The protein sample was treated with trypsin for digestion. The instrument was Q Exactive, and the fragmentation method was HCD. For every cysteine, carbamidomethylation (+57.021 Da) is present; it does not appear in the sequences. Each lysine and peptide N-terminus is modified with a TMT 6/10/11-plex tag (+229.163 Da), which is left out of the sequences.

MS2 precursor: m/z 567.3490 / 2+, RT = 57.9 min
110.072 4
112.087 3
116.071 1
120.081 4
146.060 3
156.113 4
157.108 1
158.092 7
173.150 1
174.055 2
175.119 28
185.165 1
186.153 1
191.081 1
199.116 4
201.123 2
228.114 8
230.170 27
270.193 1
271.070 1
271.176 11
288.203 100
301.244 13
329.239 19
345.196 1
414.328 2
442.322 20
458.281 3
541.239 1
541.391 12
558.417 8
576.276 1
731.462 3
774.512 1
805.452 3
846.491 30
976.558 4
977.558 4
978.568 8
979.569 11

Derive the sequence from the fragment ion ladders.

Precursor m/z 567.3490, charge 2+, neutral mass 1132.683 Da.

y ladder, starting at 19.018 for water plus a proton, read from the C-terminus:
y1 175.119: +156.101 = R
y2 288.203: +113.084 = L/I
y ion 805.452: +517.249 = an open gap
Subtracting the last y ion from MH+: 328.24 = V with the terminal +229.16

Series: b; read from: N-terminus; start: a proton (1.007):
b1 329.239: +328.232 = V with the terminal +229.16
b2 442.322: +113.083 = L/I
b3 541.391: +99.069 = V
b4 731.462: +190.071 = W(+3.99)
b5 846.491: +115.029 = D
(MH+ - H2O) less the final b ion: 269.19 = a gap consistent with L/I + R

The spectrum is assigned to VLVW(kyn)DLR, calculated mass 1132.681 Da. The steps do not tell L from I, so the letters chosen there are not shown by the ladders.

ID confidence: 90%
Fragment ions:
y2: 288.203
b5: 846.491
y1: 175.119
whole tag: 230.170
b2: 442.322
b1: 329.239
a1: 301.244
b3: 541.391
y2-NH3: 271.176
y1-NH3: 158.092
immonium R-NH3: 112.087
y6: 805.452
b4: 731.462
a2: 414.328
y4-NH3: 576.276
y1-H2O: 157.108
y2-H2O: 270.193